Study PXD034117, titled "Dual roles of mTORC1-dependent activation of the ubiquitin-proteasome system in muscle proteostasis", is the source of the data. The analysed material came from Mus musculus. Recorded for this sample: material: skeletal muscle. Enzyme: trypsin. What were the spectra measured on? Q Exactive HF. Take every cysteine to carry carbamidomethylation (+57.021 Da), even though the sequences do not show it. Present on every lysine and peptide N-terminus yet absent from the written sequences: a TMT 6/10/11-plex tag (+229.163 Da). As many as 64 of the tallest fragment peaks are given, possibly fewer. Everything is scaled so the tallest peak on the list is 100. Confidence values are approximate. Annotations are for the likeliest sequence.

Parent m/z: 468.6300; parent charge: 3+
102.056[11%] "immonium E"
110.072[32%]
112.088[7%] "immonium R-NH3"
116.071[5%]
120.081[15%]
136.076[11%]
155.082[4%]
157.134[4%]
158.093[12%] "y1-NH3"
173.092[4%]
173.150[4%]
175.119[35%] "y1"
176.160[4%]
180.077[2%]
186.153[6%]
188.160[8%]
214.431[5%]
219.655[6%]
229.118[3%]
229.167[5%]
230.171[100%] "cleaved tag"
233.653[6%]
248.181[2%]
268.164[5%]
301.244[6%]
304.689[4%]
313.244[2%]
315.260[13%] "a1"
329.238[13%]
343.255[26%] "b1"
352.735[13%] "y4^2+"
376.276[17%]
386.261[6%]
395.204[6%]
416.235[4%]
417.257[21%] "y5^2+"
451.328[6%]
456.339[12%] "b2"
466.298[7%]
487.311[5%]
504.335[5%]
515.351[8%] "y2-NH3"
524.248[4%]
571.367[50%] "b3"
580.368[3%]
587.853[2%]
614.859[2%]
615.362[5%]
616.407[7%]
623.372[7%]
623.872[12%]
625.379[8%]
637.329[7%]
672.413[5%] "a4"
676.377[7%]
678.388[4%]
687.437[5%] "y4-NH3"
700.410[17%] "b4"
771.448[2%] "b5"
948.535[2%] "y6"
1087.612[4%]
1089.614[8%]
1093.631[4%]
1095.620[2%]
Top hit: LLDEATKR
Probability: 0.90
Elemental formula: C56[13C]8H112N14[15N]2O18
Calculated mass: 1402.8550 Da
Bond coverage: 6 of 7
Protein's organism: Mus musculus
Measured neutral mass: 1402.868 Da